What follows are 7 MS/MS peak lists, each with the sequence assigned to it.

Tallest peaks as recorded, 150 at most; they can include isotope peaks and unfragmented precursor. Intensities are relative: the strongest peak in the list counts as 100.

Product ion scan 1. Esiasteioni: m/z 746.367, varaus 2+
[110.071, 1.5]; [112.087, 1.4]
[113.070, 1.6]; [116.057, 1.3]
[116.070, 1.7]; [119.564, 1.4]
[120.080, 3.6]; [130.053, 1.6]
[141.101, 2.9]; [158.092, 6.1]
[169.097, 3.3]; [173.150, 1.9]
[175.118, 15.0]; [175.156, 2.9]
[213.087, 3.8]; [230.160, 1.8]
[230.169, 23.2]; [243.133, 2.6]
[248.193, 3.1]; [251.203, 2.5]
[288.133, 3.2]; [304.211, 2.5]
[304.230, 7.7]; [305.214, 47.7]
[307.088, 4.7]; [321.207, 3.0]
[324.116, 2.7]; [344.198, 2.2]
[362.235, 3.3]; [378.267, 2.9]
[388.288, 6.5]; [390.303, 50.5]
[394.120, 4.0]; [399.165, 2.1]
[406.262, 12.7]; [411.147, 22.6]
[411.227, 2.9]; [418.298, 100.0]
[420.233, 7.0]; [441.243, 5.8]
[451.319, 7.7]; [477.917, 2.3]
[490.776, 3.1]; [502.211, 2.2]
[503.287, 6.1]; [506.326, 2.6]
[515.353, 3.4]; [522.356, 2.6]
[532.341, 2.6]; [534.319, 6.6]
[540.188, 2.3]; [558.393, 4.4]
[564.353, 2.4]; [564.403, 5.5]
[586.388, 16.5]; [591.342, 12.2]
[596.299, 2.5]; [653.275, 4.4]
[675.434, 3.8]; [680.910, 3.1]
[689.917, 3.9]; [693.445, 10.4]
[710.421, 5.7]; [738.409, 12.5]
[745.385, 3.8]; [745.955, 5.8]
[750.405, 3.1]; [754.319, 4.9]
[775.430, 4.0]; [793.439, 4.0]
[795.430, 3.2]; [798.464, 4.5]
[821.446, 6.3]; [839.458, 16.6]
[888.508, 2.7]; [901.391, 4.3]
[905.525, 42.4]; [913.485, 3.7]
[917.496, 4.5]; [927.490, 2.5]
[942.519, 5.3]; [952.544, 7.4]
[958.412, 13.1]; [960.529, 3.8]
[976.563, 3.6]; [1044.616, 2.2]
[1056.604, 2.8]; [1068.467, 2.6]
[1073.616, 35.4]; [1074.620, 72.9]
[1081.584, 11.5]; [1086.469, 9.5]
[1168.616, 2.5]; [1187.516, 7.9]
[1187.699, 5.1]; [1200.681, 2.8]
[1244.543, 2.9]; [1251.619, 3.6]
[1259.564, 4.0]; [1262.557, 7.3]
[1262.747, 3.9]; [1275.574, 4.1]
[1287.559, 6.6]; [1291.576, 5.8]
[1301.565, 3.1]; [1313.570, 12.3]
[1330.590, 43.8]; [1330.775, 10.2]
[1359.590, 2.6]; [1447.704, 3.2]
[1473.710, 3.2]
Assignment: [+304.2071]-TQGFTLESC[+45.9877]R - high
Taxon: Mus musculus; Measured neutral mass: 1490.719 Da
Marked peaks:
- 112.09: Imm-R-NH3
- 120.08: Imm-F
- 158.09: y1-NH3
- 175.12: y1
- 305.21: intact tag
- 307.09: y2-NH3
- 324.12: y2
- 378.27: a1
- 394.12: y3-NH3
- 406.26: b1
- 411.15: y3
- 506.33: a2
- 534.32: b2
- 540.19: y4
- 591.34: b3
- 653.28: y5
- 738.41: b4
- 754.32: y6
- 821.45: b5-H2O
- 839.46: b5
- 901.39: y7
- 952.54: b6
- 958.41: y8
- 1068.47: y9-H2O
- 1081.58: b7
- 1086.47: y9
- 1168.62: b8

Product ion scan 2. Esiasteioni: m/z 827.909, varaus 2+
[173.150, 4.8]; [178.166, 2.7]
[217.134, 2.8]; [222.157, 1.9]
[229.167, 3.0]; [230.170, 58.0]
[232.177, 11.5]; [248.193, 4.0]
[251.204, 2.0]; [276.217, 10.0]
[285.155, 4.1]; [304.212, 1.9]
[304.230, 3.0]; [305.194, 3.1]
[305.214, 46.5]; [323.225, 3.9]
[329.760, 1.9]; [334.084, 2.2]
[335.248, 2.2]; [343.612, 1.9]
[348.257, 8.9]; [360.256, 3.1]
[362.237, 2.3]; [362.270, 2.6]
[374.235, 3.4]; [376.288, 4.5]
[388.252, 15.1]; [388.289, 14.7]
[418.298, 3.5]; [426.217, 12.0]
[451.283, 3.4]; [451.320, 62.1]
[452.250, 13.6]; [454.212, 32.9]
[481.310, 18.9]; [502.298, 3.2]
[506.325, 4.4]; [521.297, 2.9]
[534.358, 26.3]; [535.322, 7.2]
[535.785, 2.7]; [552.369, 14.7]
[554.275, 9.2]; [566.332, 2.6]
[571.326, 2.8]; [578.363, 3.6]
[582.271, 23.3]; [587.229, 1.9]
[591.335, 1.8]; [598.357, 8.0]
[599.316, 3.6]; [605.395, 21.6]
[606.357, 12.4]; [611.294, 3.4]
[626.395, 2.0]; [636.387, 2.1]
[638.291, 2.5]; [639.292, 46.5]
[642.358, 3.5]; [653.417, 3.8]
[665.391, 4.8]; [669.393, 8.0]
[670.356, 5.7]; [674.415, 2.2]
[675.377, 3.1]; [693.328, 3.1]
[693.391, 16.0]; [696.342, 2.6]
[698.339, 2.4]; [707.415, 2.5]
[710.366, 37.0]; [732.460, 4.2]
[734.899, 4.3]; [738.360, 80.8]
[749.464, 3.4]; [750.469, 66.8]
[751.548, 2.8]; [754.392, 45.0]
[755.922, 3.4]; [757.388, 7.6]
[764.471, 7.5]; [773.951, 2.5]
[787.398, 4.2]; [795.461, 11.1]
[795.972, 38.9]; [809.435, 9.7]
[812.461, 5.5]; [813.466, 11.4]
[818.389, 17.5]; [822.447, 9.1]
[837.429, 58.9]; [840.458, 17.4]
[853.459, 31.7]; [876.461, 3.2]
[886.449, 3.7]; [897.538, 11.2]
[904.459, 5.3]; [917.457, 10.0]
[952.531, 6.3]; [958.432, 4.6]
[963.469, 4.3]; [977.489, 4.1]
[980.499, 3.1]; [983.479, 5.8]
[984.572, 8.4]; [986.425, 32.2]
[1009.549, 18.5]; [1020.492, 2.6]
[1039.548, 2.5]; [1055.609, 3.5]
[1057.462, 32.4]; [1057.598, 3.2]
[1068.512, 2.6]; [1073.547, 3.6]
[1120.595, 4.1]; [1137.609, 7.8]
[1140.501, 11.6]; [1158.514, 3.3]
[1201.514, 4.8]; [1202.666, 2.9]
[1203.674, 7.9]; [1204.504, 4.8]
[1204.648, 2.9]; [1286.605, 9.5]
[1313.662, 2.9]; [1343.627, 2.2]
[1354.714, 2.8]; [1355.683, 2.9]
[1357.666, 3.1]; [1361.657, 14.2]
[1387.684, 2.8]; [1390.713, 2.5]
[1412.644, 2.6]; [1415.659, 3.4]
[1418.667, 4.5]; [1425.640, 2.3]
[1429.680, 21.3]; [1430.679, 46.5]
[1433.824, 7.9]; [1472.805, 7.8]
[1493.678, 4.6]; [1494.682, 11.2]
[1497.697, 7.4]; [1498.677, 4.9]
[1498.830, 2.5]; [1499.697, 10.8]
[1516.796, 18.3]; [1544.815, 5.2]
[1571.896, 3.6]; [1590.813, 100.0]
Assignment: [+304.2071]-C[+45.9877]QGVVC[+45.9877]AM[+15.9949]K[+304.2071] - high
Taxon: Mus musculus; Measured neutral mass: 1653.803 Da
Marked peaks:
- 285.16: int(QGV)
- 305.21: intact tag
- 426.22: a1
- 451.32: y1
- 454.21: b1
- 534.36: y2-CH4SO
- 554.28: a2
- 582.27: b2
- 598.36: y2
- 605.40: y3-CH4SO
- 611.29: a3
- 639.29: b3
- 669.39: y3
- 710.37: a4
- 738.36: b4
- 754.39: y4-CH4SO
- 809.44: a5
- 818.39: y4
- 837.43: b5
- 853.46: y5-CH4SO
- 917.46: y5
- 952.53: y6-CH4SO
- 958.43: a6
- 986.43: b6
- 1009.55: y7-CH4SO
- 1057.46: b7
- 1073.55: y7
- 1137.61: y8-CH4SO
- 1140.50: b8-CH4SO
- 1204.50: b8

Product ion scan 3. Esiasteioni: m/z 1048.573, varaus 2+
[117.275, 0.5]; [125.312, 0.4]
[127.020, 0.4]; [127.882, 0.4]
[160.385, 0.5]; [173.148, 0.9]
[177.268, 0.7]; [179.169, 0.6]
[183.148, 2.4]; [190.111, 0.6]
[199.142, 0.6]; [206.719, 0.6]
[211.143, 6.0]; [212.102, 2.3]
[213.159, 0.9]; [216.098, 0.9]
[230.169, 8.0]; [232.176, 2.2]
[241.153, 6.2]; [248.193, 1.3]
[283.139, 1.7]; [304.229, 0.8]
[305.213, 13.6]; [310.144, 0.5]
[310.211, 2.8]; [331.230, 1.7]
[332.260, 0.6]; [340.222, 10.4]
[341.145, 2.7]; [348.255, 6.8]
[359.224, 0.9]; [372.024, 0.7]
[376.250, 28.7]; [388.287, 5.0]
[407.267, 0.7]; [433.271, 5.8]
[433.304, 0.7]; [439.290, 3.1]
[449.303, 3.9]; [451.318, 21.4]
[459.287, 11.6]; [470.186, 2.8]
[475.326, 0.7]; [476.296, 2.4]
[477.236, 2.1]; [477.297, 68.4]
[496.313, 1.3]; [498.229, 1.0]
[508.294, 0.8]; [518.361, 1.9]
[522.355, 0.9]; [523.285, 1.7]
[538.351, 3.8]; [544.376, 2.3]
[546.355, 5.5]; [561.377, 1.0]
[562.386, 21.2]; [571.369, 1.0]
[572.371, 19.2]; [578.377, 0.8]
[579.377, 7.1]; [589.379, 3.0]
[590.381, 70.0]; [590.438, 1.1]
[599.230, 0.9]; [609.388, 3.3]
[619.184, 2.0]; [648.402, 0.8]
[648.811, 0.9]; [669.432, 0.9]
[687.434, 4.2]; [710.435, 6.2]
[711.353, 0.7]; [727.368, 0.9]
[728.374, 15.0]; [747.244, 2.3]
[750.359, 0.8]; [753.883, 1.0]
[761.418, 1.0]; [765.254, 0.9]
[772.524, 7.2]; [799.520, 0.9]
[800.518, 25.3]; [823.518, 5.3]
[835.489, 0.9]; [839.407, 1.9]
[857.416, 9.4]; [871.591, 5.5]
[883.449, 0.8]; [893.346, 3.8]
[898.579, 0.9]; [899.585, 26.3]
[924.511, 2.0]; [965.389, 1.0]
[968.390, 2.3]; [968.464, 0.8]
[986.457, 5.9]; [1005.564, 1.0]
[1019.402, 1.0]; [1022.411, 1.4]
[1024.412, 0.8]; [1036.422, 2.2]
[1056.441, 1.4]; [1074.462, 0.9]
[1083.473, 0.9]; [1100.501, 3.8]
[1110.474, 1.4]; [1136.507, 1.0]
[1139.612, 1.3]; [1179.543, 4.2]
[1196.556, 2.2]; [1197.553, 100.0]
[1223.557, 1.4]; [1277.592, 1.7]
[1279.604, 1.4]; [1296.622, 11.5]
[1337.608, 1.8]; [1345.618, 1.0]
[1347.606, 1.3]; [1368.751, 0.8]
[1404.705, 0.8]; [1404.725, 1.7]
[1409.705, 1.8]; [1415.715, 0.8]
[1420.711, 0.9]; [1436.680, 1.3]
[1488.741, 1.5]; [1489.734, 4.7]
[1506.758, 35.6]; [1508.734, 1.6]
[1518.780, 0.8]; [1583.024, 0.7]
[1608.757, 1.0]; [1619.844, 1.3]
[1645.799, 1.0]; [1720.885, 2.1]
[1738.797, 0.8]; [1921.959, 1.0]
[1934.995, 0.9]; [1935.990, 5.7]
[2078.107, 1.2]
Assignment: [+304.2071]-ATIPLVPNEEC[+45.9877]QK[+304.2071] - high
Taxon: Mus musculus; Measured neutral mass: 2095.131 Da
Marked peaks:
- 183.15: int(IP-CO)
- 211.14: int(IP)
- 212.10: int(PN)
- 213.16: int(LV)
- 305.21: intact tag
- 310.21: int(PLV)
- 341.15: int(PNE)
- 348.26: a1
- 376.25: b1
- 407.27: int(PLVP)
- 449.30: a2
- 451.32: y1
- 459.29: b2-H2O
- 470.19: int(PNEE)
- 477.30: b2
- 562.39: a3
- 572.37: b3-H2O
- 579.38: y2
- 590.38: b3
- 619.18: int(PNEEC[+45.9877])
- 648.81: y8++
- 687.43: b4
- 711.35: y3-NH3
- 728.37: y3
- 747.24: int(PNEEC[+45.9877]Q)
- 753.88: y10++
- 772.52: a5
- 800.52: b5
- 839.41: y4-H2O
- 857.42: y4
- 871.59: a6
- 899.59: b6
- 986.46: y5
- 1083.47: y6-NH3
- 1100.50: y6
- 1179.54: y7-H2O
- 1197.55: y7
- 1279.60: y8-NH3
- 1296.62: y8
- 1409.71: y9
- 1488.74: y10-H2O
- 1489.73: y10-NH3
- 1506.76: y10
- 1619.84: y11
- 1720.89: y12

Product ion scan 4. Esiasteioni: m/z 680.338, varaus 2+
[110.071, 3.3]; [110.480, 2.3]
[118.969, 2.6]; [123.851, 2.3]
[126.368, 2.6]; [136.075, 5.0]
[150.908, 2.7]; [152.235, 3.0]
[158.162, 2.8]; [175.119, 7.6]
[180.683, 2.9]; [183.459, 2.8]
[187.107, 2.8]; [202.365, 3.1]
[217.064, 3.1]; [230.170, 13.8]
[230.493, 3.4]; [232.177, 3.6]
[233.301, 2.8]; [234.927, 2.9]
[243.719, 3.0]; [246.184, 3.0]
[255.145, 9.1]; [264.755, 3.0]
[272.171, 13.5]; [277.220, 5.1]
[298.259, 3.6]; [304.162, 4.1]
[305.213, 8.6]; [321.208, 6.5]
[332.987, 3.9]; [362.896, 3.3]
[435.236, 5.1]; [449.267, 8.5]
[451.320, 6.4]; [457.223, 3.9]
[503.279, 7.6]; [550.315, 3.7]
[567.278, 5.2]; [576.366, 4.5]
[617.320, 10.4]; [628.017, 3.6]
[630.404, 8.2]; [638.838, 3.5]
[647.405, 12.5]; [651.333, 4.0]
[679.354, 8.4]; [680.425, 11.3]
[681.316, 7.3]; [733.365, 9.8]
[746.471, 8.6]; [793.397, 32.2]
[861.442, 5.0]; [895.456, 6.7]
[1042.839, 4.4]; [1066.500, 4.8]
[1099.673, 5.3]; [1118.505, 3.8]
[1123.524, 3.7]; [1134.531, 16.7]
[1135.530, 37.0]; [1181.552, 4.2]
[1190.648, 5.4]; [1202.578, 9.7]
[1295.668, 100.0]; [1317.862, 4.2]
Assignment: (+304.21)-M(+15.99)DNPFYPR - high
Taxon: Mus musculus; Measured neutral mass: 1358.661 Da
Marked peaks:
- 136.08: Imm-Y
- 175.12: y1
- 255.15: y2-NH3
- 272.17: y2
- 305.21: intact tag
- 435.24: y3
- 503.28: b2-CH4SO
- 567.28: b2
- 617.32: b3-CH4SO
- 793.40: y6
- 861.44: b5-CH4SO

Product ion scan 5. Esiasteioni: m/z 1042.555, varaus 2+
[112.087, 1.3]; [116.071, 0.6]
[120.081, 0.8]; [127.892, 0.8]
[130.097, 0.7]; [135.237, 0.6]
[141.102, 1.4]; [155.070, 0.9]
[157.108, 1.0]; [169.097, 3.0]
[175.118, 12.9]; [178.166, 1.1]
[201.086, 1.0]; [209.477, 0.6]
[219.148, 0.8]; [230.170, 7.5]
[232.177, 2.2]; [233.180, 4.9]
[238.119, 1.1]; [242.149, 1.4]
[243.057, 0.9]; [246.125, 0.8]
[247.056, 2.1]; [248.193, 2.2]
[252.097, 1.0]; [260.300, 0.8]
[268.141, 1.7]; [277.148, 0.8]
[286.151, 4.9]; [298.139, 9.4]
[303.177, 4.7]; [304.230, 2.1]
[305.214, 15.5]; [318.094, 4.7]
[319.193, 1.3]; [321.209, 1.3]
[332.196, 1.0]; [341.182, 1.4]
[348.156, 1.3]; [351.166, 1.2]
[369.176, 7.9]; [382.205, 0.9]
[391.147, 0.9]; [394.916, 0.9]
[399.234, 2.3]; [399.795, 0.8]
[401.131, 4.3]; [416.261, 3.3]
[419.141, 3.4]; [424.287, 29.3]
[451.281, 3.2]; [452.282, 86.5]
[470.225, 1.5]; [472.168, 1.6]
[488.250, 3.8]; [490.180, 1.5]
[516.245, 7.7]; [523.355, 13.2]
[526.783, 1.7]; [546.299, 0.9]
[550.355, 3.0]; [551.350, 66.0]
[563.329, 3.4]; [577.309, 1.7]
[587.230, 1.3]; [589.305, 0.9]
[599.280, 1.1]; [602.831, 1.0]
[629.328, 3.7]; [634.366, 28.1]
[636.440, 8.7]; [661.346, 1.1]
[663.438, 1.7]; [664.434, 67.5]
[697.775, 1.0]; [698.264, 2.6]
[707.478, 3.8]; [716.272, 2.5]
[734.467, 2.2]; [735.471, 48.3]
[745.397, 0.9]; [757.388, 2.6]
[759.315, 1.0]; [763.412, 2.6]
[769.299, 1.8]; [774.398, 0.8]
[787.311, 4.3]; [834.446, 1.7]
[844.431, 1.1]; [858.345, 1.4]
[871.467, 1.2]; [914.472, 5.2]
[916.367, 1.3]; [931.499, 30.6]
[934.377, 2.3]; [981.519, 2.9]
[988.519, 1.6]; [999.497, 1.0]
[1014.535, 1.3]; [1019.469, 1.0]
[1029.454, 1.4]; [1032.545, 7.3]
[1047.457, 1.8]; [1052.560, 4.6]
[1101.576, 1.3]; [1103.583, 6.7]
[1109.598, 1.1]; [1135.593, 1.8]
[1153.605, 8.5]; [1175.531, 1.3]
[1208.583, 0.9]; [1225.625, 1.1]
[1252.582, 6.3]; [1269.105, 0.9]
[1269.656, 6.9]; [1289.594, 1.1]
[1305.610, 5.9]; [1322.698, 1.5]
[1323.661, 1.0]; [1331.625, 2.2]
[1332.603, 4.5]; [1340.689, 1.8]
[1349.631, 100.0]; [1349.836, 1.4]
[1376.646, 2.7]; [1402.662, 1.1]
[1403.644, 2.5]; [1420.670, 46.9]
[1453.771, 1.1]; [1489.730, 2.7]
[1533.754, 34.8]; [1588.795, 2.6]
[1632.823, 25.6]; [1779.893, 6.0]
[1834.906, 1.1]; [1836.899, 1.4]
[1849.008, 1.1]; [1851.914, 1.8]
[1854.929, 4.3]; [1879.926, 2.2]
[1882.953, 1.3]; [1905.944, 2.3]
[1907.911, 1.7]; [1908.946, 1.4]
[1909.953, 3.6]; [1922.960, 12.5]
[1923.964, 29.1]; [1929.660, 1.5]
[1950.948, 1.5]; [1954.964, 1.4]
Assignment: [+304.2071]-FVLAPC[+45.9877]ATPAEAFIQR - high
Taxon: Mus musculus; Measured neutral mass: 2083.095 Da
Marked peaks:
- 112.09: Imm-R-NH3
- 120.08: Imm-F
- 141.10: int(AP-CO)
- 157.11: y1-H2O
- 169.10: int(AP)
- 175.12: y1
- 201.09: int(AE)
- 242.15: int(IQ)
- 247.06: int(PC[+45.9877])
- 286.15: y2-NH3
- 298.14: int(PAE)
- 303.18: y2
- 305.21: intact tag
- 318.09: int(APC[+45.9877])
- 332.20: int(AFI)
- 341.18: int(ATPA)
- 348.16: int(EAF)
- 369.18: int(PAEA)
- 399.23: y3-NH3
- 416.26: y3
- 419.14: int(PC[+45.9877]AT)
- 424.29: a1
- 452.28: b1
- 516.25: int(PAEAF)
- 523.36: a2
- 546.30: y4-NH3
- 551.35: b2
- 563.33: y4
- 587.23: int(PC[+45.9877]ATPA)
- 629.33: int(PAEAFI)
- 634.37: y5
- 636.44: a3
- 664.43: b3
- 707.48: a4
- 735.47: b4
- 745.40: y6-H2O
- 763.41: y6
- 834.45: y7
- 914.47: y8-NH3
- 931.50: y8
- 981.52: b6
- 1014.54: y9-H2O
- 1032.55: y9
- 1052.56: b7
- 1103.58: y10
- 1135.59: b8-H2O
- 1153.61: b8
- 1252.58: y11
- 1331.63: y12-H2O
- 1332.60: y12-NH3
- 1349.63: y12
- 1402.66: y13-H2O
- 1403.64: y13-NH3
- 1420.67: y13
- 1533.75: y14
- 1632.82: y15

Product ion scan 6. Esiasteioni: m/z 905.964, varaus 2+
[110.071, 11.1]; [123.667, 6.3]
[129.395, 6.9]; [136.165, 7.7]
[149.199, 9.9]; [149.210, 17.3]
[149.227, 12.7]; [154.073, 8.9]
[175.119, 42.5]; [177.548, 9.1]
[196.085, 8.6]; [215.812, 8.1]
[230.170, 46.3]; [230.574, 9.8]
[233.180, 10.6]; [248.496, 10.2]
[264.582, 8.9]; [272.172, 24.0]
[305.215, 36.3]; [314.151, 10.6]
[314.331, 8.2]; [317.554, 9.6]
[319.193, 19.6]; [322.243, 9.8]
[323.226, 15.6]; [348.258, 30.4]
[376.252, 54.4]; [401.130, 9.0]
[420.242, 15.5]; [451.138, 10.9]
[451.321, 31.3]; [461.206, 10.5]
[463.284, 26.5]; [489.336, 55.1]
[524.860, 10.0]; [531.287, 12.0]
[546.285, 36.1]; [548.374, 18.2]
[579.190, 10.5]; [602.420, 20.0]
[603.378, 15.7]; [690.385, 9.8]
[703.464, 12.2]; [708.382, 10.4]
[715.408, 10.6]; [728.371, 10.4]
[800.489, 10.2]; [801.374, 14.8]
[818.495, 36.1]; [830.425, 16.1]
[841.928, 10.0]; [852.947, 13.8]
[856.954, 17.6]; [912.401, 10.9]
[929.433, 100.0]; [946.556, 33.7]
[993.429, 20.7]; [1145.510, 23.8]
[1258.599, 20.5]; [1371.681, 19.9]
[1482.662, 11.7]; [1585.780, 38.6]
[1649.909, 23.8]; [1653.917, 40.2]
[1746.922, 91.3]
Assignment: [+304.2071]-AILTDQPM[+15.9949]VC[+45.9877]TPR - high
Taxon: Mus musculus; Measured neutral mass: 1809.913 Da
Marked peaks:
- 175.12: y1
- 272.17: y2
- 305.22: intact tag
- 348.26: a1
- 376.25: b1
- 489.34: b2
- 602.42: b3
- 703.46: b4
- 800.49: b5-H2O
- 801.37: y7-CH4SO
- 818.50: b5
- 929.43: y8-CH4SO
- 946.56: b6
- 993.43: y8
- 1145.51: y10-CH4SO
- 1258.60: y11-CH4SO
- 1371.68: y12-CH4SO

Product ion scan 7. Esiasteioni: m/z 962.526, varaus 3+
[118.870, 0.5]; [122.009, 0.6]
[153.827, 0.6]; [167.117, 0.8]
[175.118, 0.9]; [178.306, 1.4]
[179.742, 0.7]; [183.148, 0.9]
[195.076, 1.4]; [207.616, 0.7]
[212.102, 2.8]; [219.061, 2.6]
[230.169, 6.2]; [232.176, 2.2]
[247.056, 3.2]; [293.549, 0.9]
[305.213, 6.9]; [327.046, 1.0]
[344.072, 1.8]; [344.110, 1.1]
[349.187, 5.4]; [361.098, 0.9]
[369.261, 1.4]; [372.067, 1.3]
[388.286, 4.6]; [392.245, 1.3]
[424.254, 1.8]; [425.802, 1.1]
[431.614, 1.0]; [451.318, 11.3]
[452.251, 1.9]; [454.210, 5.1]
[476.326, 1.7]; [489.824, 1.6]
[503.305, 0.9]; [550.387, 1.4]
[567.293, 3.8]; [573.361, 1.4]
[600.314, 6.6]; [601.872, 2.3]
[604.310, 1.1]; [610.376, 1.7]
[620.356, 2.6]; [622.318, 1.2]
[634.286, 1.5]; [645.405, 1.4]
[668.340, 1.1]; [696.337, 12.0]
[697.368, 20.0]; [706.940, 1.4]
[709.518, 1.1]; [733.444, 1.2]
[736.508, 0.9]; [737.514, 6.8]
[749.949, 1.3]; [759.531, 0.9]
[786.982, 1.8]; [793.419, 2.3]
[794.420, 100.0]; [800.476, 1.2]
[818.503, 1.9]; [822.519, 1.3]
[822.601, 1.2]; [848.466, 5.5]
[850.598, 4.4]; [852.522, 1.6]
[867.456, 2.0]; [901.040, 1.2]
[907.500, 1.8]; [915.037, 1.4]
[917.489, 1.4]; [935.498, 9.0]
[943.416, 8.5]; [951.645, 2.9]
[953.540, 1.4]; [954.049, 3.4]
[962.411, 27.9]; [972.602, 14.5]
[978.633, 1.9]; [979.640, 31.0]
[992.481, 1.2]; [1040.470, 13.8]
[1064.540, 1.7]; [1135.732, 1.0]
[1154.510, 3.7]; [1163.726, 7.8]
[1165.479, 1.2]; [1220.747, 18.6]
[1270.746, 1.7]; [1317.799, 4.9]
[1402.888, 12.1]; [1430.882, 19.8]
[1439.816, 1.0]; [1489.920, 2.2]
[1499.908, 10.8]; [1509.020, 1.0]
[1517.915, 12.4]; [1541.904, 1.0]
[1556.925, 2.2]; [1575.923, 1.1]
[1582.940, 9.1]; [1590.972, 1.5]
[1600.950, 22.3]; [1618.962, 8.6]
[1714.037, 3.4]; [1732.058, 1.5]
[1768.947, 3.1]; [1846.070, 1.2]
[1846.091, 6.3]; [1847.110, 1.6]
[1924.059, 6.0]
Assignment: [+304.2071]-K[+304.2071]LEPSGPISTINPC[+45.9877]PPC[+45.9877]K[+304.2071] - high
Measured neutral mass: 2884.556 Da
Marked peaks:
- 212.10: int(NP)
- 219.06: int(PC[+45.9877]-CO)
- 247.06: int(PC[+45.9877])
- 305.21: intact tag
- 344.11: int(PC[+45.9877]P)
- 349.19: y3++
- 361.10: int(NPC[+45.9877])
- 369.26: b1++
- 425.80: b2++
- 451.32: y1
- 452.25: int(PSGPI)
- 573.36: b5-H2O++
- 600.31: y2
- 601.87: b6-H2O++
- 697.37: y3
- 706.94: b8-H2O++
- 709.52: a1
- 737.51: b1
- 794.42: y4
- 822.60: a2
- 850.60: b2
- 915.04: b12-NH3++
- 943.42: y5
- 951.65: a3
- 979.64: b3
- 1040.47: y6
- 1135.73: a5
- 1154.51: y7
- 1163.73: b5
- 1220.75: b6
- 1317.80: b7
- 1402.89: a8
- 1430.88: b8
- 1489.92: a9
- 1499.91: b9-H2O
- 1517.92: b9
- 1590.97: a10
- 1600.95: b10-H2O
- 1618.96: b10
- 1714.04: b11-H2O
- 1732.06: b11
- 1846.09: b12

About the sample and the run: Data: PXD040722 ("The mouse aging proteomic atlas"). Sample source (organism): Mus musculus. The sample was digested using trypsin. Spectrometer: Orbitrap Fusion Lumos.